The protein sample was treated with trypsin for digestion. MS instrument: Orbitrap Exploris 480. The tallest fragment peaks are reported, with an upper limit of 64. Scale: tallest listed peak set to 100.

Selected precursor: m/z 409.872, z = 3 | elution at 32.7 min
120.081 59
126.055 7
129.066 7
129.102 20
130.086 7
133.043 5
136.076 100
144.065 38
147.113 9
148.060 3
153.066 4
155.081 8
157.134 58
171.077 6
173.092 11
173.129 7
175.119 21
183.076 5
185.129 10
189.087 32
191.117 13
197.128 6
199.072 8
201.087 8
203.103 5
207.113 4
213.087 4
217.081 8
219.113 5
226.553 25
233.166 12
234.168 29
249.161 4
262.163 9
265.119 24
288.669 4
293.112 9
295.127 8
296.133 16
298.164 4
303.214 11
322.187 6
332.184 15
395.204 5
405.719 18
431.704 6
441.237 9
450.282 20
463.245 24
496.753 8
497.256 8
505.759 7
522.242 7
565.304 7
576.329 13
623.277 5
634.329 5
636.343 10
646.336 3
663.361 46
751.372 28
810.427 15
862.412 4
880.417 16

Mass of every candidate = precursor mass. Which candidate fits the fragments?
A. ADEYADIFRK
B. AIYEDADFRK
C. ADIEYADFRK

Candidate B: AIYEDADFRK. b and y ion matches: 3 for A, 9 for B and 5 for C.

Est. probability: 99%
Peak labels:
Y immonium: 136.076
F immonium: 120.081
a2: 157.134
y6: 751.372
y1-H2O: 129.102
y3: 450.282
y7: 880.417
y2: 303.214
y5: 636.343
b2: 185.129
y1: 147.113
y4: 565.304
y1-NH3: 130.086
y8++: 522.242
y7-H2O++: 431.704
y7-H2O: 862.412